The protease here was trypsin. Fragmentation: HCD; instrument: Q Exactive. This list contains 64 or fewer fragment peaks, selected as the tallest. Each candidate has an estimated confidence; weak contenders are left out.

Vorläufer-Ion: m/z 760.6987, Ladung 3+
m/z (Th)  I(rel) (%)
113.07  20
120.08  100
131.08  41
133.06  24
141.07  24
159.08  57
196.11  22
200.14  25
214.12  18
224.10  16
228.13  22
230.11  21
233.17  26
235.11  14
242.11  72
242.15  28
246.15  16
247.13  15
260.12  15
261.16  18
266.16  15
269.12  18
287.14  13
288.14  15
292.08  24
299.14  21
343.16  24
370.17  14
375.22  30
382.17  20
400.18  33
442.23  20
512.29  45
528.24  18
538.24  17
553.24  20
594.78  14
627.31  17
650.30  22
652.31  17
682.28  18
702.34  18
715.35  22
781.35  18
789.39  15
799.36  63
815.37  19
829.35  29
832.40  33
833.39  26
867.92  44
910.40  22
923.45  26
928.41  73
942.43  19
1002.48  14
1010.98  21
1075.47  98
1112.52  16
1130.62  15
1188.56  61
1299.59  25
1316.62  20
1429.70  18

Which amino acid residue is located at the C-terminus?
Residue: glutamate (E).

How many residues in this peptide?
The peptide has 21 residues.

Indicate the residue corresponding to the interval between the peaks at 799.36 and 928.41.
Spacing 129.05 -> glutamate (E), residue mass 129.04.

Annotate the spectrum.
247.13 (y2 +VE); 375.22 (y3 +K); 512.29 (y4 +H); 627.31 (y5 +D); 799.36 (y7 +GD); 400.18 (y7^2+); 928.41 (y8 +E); 1075.47 (y9 +F); 538.24 (y9^2+); 1188.56 (y10 +L); 594.78 (y10^2+); 1316.62 (y11 +Q); 1429.70 (y12 +L); 715.35 (y12^2+); 832.40 (y14^2+ +SF); 867.92 (y15^2+ +A); 1010.98 (y18^2+ +GTQ); 159.08 (b2 +GT); 260.12 (b3 +T); 781.35 (y7-H2O); 910.40 (y8-H2O); 1299.59 (y11-NH3); 650.30 (y11-NH3^2+); 923.45 (y16-NH3^2+); 1002.48 (y18-NH3^2+); 141.07 (b2-H2O); 242.11 (b3-H2O); 299.14 (b4-H2O); 528.24 (b6-H2O); 131.08 (a2); 230.11 (internal-TQ); 233.17 (internal-FL-CO); 235.11 (internal-SF); 242.15 (internal-LQ); 261.16 (internal-FL); 266.16 (internal-HK); 269.12 (internal-GTQ-H2O); 287.14 (internal-GTQ); 120.08 (immonium F)

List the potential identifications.
GTTGTQASFLQLFEGDDHKVE
Assignment confidence: 99%

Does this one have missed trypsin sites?
Yes, 1; the enzyme did not cut after K19.

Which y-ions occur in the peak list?
y2, y3, y4, y5, y7, y8, y9, y10, y11, y12, y14, y15 and y18.

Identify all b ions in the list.
b2 and b3.